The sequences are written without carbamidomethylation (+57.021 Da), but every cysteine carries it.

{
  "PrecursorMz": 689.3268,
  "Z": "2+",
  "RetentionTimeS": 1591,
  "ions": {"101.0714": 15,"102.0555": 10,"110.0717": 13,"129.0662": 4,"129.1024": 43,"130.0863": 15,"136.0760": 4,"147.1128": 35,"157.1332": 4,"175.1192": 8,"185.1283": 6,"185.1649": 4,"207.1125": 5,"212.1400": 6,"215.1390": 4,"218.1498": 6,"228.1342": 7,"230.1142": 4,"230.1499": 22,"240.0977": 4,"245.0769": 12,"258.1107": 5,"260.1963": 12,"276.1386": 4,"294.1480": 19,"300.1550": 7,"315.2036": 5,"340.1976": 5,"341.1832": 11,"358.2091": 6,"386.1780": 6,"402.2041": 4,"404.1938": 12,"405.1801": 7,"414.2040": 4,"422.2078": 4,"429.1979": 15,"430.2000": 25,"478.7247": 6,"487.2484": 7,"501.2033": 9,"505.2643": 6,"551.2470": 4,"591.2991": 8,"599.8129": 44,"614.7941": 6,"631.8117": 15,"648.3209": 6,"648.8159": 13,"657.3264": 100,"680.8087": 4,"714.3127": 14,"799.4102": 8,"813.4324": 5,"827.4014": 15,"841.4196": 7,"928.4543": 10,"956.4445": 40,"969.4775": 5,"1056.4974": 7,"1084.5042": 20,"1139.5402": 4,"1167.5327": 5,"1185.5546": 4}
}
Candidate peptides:
1. DNRDVNLEQM(ox)K [0.99]
Theoretical neutral mass: 1376.6354 Da | Error: +2.6 ppm | Matched intensity: 67% | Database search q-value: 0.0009 | Taxon: Caenorhabditis elegans
Peaks accounted for: 147.11 y1, 294.15 y2, 422.21 y3, 551.25 y4, 631.81 y10²⁺, 386.18 b3, 501.20 b4, 714.31 b6, 827.40 b7, 414.20 b7²⁺, 956.44 b8, 478.72 b8²⁺, 1084.50 b9, 129.10 y1-H2O, 130.09 y1-NH3, 230.15 y2-CH4SO, 276.14 y2-H2O, 358.21 y3-CH4SO, 404.19 y3-H2O, 405.18 y3-NH3, 487.25 y4-CH4SO, 599.81 y10-CH4SO²⁺, 1167.53 b10-CH4SO, 799.41 a7, 928.45 a8, 657.33 prec-CH4SO²⁺, 680.81 prec-NH3²⁺, 101.07 Imm-Q, 102.06 Imm-E

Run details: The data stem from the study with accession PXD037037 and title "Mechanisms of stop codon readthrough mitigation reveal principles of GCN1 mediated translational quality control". Organisms in this study: Caenorhabditis elegans and Homo sapiens. Peptides were generated by digestion with trypsin. Mass spectrometer: Q Exactive HF. Fragmentation method: HCD.